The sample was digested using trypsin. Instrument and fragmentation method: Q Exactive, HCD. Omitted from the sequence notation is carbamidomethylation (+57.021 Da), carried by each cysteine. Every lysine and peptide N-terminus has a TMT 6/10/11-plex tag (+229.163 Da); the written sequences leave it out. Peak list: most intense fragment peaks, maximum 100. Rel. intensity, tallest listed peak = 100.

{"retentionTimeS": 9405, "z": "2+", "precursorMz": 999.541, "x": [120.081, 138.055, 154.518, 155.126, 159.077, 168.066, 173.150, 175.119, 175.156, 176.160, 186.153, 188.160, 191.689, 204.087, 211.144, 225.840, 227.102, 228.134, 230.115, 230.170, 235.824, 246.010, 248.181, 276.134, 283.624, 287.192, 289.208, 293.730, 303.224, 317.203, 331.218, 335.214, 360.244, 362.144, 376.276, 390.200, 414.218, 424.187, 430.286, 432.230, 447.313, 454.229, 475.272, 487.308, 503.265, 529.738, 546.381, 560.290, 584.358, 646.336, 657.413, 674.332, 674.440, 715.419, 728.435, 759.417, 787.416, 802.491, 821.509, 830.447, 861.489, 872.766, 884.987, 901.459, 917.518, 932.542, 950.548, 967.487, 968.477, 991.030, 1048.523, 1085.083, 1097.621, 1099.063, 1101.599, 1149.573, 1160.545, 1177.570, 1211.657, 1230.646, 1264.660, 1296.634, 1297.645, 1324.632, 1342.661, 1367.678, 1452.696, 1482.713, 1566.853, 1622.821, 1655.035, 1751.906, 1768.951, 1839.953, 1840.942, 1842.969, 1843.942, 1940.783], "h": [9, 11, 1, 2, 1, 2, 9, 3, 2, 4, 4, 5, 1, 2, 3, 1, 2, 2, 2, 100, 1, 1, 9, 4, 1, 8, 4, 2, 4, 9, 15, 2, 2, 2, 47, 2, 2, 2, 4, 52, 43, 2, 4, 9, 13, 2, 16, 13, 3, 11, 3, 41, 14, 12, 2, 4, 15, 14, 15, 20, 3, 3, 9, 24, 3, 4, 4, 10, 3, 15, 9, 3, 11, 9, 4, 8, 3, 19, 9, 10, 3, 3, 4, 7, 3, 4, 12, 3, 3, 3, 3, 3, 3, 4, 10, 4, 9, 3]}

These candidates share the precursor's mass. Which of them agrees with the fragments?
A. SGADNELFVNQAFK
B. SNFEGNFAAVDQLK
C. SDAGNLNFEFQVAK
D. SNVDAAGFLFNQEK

C
How many b and y ions does each candidate match? 5 for A, 3 for B, 20 for C and 5 for D.

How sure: near certain, 99%
Matched peaks:
tag ion: 230.170
b2: 432.230
y1: 376.276
y2: 447.313
b5: 674.332
b7: 901.459
b9: 1177.570
y3: 546.381
parent-NH3^2: 991.030
b6: 787.416
y5: 821.509
y4: 674.440
b3: 503.265
b4: 560.290
b11: 1452.696
y7: 1097.621
a5: 646.336
immonium F: 120.081
b8: 1048.523
y8: 1211.657
b1: 317.203
a9: 1149.573
b10: 1324.632
y6: 950.548
y6-H2O: 932.542
a3: 475.272
a6: 759.417
internal FQ: 276.134
y2-NH3: 430.286
a1: 289.208
b9-NH3: 1160.545
y4-NH3: 657.413
y12: 1566.853
b2-H2O: 414.218
internal FEF: 424.187
internal NL: 228.134